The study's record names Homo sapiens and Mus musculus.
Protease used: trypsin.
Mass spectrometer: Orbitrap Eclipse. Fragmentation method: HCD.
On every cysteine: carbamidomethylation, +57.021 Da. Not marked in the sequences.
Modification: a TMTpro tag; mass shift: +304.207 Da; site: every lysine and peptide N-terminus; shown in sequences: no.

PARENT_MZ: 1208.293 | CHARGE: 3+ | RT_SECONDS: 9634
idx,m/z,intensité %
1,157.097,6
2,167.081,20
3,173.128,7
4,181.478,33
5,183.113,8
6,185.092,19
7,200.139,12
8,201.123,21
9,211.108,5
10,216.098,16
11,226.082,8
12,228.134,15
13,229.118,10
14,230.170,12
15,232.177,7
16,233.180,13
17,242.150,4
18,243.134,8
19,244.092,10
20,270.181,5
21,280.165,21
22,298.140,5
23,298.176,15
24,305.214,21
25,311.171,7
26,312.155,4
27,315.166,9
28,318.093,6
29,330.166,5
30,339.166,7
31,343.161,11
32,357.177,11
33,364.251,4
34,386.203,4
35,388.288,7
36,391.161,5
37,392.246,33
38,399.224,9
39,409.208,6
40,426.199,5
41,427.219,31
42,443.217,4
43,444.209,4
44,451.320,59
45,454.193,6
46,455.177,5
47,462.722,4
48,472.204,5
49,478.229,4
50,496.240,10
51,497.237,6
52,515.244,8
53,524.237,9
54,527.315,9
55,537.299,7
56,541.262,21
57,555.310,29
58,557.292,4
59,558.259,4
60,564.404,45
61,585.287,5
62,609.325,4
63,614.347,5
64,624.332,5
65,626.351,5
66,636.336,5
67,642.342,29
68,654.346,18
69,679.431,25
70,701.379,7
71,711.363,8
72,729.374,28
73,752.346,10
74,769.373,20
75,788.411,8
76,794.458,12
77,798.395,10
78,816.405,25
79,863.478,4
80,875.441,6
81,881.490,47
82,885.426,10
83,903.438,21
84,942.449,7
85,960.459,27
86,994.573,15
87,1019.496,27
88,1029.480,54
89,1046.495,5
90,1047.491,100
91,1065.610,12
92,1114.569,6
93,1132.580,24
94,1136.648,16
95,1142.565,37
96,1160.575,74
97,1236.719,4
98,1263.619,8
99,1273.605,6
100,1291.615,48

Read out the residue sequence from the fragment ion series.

From precursor m/z 1208.293 and charge 3+, the neutral mass comes to 3621.857 Da.

The y ions, taken from the C-terminus, build up from water plus a proton (19.018):
y1 451.320: +432.302 = K(+304.21)
y2 564.404: +113.084 = L/I
y3 679.431: +115.027 = D
y4 794.458: +115.027 = a gap consistent with D
y5 881.490: +87.032 = S
y6 994.573: +113.083 = L/I
y7 1065.610: +71.037 = A
y8 1136.648: +71.038 = A
Beyond the last y ion, up to the whole peptide (MH+): 2486.22 = residues not identified by this step

For the b series, read from the N-terminus and start from a proton (1.007):
b1 392.246: +391.239 = S with the terminal +304.21
b2 555.310: +163.064 = Y
b3 642.342: +87.032 = S
b4 729.374: +87.032 = S
b5 816.405: +87.031 = S
b6 903.438: +87.033 = S
b7 960.459: +57.021 = G
b8 1047.491: +87.032 = S
b9 1160.575: +113.084 = L/I
b10 1291.615: +131.040 = M

Between the cleavages of b 1291.615 and y 1136.648, by the precursor mass: 1195.61 = residues not identified by this step

Reading, N- to C-terminus: SYSSSSGSLM{1195.61}AALS{115.027}DLK (unresolved stretches are given as masses). Mass does not tell L from I, so L stands for either.

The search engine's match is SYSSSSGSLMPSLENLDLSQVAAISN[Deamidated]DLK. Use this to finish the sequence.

1195.61 = PSLENLDLSQV (calculated 1195.608)
115.027 = N[Deamidated] (calculated 115.027)
Its calculated mass is 3621.858 Da, and the precursor gives 3621.857.

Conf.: firm, 99%
Matched peaks: 451.320 (y1); 564.404 (y2); 679.431 (y3); 794.458 (y4); 881.490 (y5); 994.573 (y6); 1065.610 (y7); 1136.648 (y8); 392.246 (b1); 555.310 (b2); 642.342 (b3); 729.374 (b4); 816.405 (b5); 903.438 (b6); 960.459 (b7); 1047.491 (b8); 1160.575 (b9); 1291.615 (b10); 863.478 (y5-H2O); 537.299 (b2-H2O); 624.332 (b3-H2O); 711.363 (b4-H2O); 798.395 (b5-H2O); 885.426 (b6-H2O); 942.449 (b7-H2O); 1029.480 (b8-H2O); 1142.565 (b9-H2O); 1273.605 (b10-H2O); 364.251 (a1); 527.315 (a2); 614.347 (a3); 701.379 (a4); 788.411 (a5); 875.441 (a6); 1019.496 (a8); 1132.580 (a9); 1263.619 (a10); 157.097 (PS-CO internal); 167.081 (PS-H2O internal); 173.128 (SL-CO internal); 183.113 (SL-H2O internal); 185.092 (PS internal); 200.139 (NL-CO internal); 201.123 (SL internal); 216.098 (SQ internal); 226.082 (EN-H2O internal); 228.134 (NL internal); 229.118 (LD internal); 242.150 (VAA internal); 243.134 (LE internal); 244.092 (EN internal); 280.165 (PSL-H2O internal); 298.176 (PSL internal); 312.155 (SLE-H2O internal); 315.166 (SQV internal); 318.093 (SN[Deamidated]D internal); 330.166 (SLE internal); 339.166 (LEN-H2O internal); 343.161 (NLD internal); 357.177 (LEN internal); 386.203 (SQVA internal); 427.219 (PSLE internal); 444.209 (SLEN internal); 472.204 (ENLD internal); 541.262 (PSLEN internal); 654.346 (PSLENL internal); 305.214 (intact tag)